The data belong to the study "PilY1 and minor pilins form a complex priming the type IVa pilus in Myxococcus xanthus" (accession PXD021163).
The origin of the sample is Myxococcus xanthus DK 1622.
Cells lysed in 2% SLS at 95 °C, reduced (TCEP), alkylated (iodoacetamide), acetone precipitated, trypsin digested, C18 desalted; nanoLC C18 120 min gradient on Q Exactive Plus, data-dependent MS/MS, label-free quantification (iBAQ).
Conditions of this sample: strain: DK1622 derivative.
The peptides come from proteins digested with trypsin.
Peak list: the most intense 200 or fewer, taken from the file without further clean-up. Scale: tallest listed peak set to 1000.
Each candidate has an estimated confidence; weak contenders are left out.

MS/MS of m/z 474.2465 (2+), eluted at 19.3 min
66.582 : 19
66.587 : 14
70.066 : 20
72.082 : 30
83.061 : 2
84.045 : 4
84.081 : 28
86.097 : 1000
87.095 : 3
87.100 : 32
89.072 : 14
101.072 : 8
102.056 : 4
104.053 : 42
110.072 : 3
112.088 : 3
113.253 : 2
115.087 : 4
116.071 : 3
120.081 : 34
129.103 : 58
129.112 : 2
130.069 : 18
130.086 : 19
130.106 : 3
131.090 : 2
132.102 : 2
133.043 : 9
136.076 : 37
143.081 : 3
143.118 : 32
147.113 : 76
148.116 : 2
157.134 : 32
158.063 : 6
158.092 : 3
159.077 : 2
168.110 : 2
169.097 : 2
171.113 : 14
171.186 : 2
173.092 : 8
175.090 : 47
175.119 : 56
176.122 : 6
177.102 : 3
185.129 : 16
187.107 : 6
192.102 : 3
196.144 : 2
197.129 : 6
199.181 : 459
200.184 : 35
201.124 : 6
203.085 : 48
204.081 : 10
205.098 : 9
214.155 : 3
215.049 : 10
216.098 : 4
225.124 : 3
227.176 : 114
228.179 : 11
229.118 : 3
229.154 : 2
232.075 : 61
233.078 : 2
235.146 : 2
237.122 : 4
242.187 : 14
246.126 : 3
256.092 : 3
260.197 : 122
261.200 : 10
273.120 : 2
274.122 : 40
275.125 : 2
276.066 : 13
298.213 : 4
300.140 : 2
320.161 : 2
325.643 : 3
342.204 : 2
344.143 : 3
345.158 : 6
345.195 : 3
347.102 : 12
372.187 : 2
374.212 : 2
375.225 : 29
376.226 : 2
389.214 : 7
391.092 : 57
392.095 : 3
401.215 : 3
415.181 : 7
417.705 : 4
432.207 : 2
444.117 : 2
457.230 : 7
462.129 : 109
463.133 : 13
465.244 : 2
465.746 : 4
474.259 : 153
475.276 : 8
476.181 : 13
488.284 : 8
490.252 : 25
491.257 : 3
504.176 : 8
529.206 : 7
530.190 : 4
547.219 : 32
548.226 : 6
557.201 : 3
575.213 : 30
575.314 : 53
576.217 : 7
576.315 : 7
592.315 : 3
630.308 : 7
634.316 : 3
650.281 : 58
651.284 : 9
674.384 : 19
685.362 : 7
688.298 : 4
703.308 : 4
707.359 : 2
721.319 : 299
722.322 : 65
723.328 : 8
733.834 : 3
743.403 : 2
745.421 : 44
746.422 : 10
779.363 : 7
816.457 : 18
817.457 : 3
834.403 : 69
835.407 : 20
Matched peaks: 147.113 is y1 | 260.197 is y2 | 375.225 is y3 | 490.252 is y4 | 650.281 is y5 | 325.643 is y5^2 | 721.319 is y6 | 834.403 is y7 | 417.705 is y7^2 | 227.176 is b2 | 298.213 is b3 | 688.298 is b6 | 129.103 is y1-H2O | 130.086 is y1-NH3 | 242.187 is y2-H2O | 703.308 is y6-H2O | 199.181 is a2 | 465.244 is p-H2O^2 | 157.134 is internal-LA-CO | 185.129 is internal-LA | 201.124 is internal-DI-CO | 204.081 is internal-AC(cam)-CO | 229.118 is internal-DI | 232.075 is internal-AC(cam) | 276.066 is internal-C(cam)D | 344.143 is internal-DDI | 345.158 is internal-LAC(cam) | 347.102 is internal-AC(cam)D | 391.092 is internal-C(cam)DD | 462.129 is internal-AC(cam)DD | 504.176 is internal-C(cam)DDI | 84.081 is imm(K-NH3) | 86.097 is imm(L/I) | 133.043 is imm(C(cam)) | 87.100 is imm(L/I) 13C | 131.090 is y1-NH3 13C | 148.116 is y1 13C | 200.184 is a2 13C | 228.179 is b2 13C | 233.078 is internal-AC(cam) 13C | 261.200 is y2 13C | 376.226 is y3 13C | 392.095 is internal-C(cam)DD 13C | 463.133 is internal-AC(cam)DD 13C | 491.257 is y4 13C | 651.284 is y5 13C | 722.322 is y6 13C | 723.328 is y6 13C2 | 835.407 is y7 13C
Match: LLAC(cam)DDIK 0.99
Elemental formula: C40H70N10O14S
Precursor mass error: -1.0 ppm
Intensity explained: 73%
Bonds covered: 7 of 7
Precursor neutral mass: 946.478 Da
Order taken from the database: none